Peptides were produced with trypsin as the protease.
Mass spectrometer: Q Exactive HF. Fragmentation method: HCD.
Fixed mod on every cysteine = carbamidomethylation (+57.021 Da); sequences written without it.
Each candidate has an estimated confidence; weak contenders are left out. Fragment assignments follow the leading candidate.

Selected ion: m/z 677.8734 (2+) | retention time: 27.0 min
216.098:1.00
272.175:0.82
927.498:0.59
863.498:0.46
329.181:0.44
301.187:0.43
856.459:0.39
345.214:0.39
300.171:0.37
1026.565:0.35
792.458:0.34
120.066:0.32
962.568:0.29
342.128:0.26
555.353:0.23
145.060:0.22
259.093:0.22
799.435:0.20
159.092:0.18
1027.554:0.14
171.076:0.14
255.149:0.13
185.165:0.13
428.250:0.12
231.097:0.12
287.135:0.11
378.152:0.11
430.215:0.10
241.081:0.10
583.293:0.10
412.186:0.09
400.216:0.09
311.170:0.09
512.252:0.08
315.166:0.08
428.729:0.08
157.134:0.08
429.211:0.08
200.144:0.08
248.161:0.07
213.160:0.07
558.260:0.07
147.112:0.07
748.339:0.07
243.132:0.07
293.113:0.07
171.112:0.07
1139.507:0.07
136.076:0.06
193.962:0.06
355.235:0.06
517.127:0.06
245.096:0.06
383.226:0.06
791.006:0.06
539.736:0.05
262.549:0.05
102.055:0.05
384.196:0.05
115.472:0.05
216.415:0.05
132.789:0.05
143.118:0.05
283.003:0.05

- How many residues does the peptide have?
  It contains 14 residues.

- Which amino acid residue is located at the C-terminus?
  Lysine (K)

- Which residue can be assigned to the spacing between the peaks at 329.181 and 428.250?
  The residue matching the gap of 99.069 is valine (V), residue mass 99.068.

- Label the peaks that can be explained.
  147.112,y1
248.161,y2
345.214,y3
555.353,y5
799.435,y7
856.459,y8
428.729,y8^2
927.498,y9
1026.565,y10
145.060,b2
216.098,b3
329.181,b4
428.250,b5
792.458,y8-CH4SO
863.498,y9-CH4SO
962.568,y10-CH4SO
311.170,b4-H2O
301.187,a4
355.235,internal-AIVA

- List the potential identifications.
  1. SGAIVAGPM[Oxidation]PLPTK 0.99

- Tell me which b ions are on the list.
  b2, b3, b4 and b5.